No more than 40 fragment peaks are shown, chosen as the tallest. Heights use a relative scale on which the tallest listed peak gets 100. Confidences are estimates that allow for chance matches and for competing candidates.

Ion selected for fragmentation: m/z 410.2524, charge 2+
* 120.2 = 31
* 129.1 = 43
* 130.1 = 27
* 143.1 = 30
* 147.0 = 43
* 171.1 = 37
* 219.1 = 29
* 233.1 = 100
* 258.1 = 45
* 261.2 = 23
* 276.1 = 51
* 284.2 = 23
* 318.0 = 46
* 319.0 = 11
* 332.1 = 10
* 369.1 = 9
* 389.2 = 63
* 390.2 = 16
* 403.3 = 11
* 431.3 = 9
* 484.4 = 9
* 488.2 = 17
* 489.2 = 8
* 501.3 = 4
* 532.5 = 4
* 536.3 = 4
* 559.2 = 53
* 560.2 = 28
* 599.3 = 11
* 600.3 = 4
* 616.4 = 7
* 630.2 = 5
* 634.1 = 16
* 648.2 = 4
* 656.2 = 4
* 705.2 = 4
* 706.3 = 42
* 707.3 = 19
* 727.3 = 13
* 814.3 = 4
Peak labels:
147.0  y1 +K
276.1  y2 +E
389.2  y3 +I
488.2  y4 +V
559.2  y5 +A
706.3  y6 +F
261.2  b2 +IF
332.1  b3 +A
431.3  b4 +V
129.1  y1-H2O
233.1  a2
390.2  y3 M+1
707.3  y6 M+1
First choice: IFAVIEK - 99%
Elemental formula: C40H66N8O10 | Monoisotopic mass: 818.4902 Da | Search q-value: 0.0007 | Precursor neutral mass: 818.490 Da | Residues whose order the peaks leave open: none

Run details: The sample was taken from Xenopus laevis. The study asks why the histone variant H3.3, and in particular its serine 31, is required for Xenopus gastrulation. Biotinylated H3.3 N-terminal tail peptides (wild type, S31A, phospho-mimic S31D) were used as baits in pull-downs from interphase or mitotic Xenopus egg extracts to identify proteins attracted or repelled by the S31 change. Sample details: material: egg extract; extract: biotinylated H3.3 N-terminal tail peptide pull-down, streptavidin beads. Digestion protease: trypsin. Data were collected with HCD fragmentation on Orbitrap Fusion. The fragment scans are low resolution (about ±0.5 m/z).